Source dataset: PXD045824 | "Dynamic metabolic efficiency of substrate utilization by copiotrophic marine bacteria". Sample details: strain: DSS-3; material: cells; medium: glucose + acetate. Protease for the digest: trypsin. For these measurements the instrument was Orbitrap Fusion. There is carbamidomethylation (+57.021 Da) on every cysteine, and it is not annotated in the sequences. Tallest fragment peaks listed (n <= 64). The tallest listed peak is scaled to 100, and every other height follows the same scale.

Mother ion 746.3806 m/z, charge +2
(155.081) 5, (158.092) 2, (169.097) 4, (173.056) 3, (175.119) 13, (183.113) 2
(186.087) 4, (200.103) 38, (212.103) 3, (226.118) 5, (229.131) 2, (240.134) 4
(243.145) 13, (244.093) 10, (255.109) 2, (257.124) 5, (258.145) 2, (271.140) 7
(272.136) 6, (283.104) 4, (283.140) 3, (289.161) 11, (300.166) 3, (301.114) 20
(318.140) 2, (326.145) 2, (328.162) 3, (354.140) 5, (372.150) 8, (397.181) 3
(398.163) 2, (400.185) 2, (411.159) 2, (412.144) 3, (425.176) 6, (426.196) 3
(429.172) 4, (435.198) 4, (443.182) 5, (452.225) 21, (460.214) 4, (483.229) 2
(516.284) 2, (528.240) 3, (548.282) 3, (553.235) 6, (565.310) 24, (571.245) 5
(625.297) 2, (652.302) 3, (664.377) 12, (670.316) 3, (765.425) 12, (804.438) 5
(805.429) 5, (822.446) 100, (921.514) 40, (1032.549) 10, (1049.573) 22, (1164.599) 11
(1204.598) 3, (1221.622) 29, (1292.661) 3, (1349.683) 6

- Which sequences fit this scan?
  AAGAGDQVGTVLYNR
Confidence in the match: 99%

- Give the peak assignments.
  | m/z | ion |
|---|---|
| 158.092 | y1-NH3 |
| 173.056 | int. GD |
| 175.119 | y1 |
| 186.087 | int. GAG |
| 200.103 | b3 |
| 240.134 | int. VGT-H2O |
| 243.145 | a4 |
| 244.093 | int. DQ |
| 257.124 | int. AGAG |
| 258.145 | int. VGT |
| 271.140 | b4 |
| 272.136 | y2-NH3 |
| 289.161 | y2 |
| 300.166 | a5 |
| 301.114 | int. GDQ |
| 328.162 | b5 |
| 372.150 | int. AGDQ |
| 400.185 | int. GDQV |
| 425.176 | b6-H2O |
| 435.198 | y3-NH3 |
| 452.225 | y3 |
| 516.284 | y9-H2O++ |
| 548.282 | y4-NH3 |
| 553.235 | b7-H2O |
| 565.310 | y4 |
| 571.245 | b7 |
| 652.302 | b8-H2O |
| 664.377 | y5 |
| 670.316 | b8 |
| 765.425 | y6 |
| 804.438 | y7-H2O |
| 822.446 | y7 |
| 921.514 | y8 |
| 1032.549 | y9-NH3 |
| 1049.573 | y9 |
| 1164.599 | y10 |
| 1204.598 | y11-NH3 |
| 1221.622 | y11 |
| 1292.661 | y12 |
| 1349.683 | y13 |

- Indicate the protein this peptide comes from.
  Branched-chain amino acid ABC transporter, periplasmic branched-chain amino acid binding protein, putative (SPO3291, Q5LNC1, Ruegeria pomeroyi), residues 297 to 311.

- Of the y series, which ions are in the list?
  y1, y2, y3, y4, y5, y6, y7, y8, y9, y10, y11, y12 and y13.